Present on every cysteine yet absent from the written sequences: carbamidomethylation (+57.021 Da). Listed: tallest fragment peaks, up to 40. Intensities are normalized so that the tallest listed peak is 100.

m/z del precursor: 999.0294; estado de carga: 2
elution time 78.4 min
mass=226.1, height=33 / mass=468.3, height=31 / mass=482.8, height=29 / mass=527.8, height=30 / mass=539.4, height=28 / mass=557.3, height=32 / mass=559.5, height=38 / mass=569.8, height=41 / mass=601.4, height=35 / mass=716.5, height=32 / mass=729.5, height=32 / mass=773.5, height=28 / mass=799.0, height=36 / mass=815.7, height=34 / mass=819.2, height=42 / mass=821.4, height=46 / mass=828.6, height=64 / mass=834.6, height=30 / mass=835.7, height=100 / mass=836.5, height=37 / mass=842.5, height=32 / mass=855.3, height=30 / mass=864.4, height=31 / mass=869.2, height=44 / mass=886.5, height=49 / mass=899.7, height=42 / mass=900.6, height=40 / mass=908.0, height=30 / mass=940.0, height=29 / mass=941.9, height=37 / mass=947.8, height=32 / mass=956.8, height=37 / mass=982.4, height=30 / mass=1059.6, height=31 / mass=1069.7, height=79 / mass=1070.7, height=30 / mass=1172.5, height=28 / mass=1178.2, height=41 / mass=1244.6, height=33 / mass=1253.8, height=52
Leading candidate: VLDGVMEAIGLAGPDKAGQR
Probability: 90%
Could also be: nothing close
PTMs: none
Elemental formula: C85H145N25O28S
Bonds covered: 7 of 19
Protein match: Histidine--tRNA ligase (hisS, A0AAX3WJ73)
Protein positions: 173-192
Peak assignments: 559.5: y(5) | 815.7: b(8) | 828.6: y(8) | 835.7: y(17)^2 | 899.7: y(9) | 1069.7: y(11) | 1070.7: y(11) 13C | 1253.8: y(13)

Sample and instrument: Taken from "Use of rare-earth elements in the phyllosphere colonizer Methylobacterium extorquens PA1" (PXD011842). The sample derives from Methylorubrum extorquens PA1. The sample: strain: PA1; material: bacterial cells. Protein digestion was performed with trypsin. The fragmentation method was HCD, and the measurements were made on Orbitrap Fusion. Fragment masses are of low resolution, good to about 0.5 m/z.